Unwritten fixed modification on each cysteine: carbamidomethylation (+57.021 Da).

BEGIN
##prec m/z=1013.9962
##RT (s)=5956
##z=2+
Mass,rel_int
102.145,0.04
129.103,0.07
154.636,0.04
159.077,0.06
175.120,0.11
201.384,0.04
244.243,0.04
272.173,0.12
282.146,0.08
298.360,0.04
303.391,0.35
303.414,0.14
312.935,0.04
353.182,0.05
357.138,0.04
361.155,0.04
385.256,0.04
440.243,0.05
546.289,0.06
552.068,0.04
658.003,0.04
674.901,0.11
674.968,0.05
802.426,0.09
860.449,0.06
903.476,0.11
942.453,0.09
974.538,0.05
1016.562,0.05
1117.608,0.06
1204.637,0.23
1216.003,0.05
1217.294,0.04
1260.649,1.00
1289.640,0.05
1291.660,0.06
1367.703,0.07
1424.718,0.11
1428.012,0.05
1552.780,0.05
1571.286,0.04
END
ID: ICSNGAGYSTLTGTCVLPR
Assignment confidence: 99%
Mods: only the fixed ones; Error: +8.2 ppm; Explained intensity: 27%; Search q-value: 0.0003; Observed mass: 2025.978 Da; Order taken from the database: I1-S3, G5-A6, G13-V16
Fragment ions:
y1: 175.120
y2: 272.173
y3: 385.256
y7: 802.426
y8: 903.476
y9: 1016.562
y10: 1117.608
y11: 1204.637
y12: 1367.703
y13: 1424.718
y15: 1552.780
b3: 361.155

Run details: The sample derives from Drosophila melanogaster. Digestion of the proteins employed trypsin. Precursor fragmentation: HCD.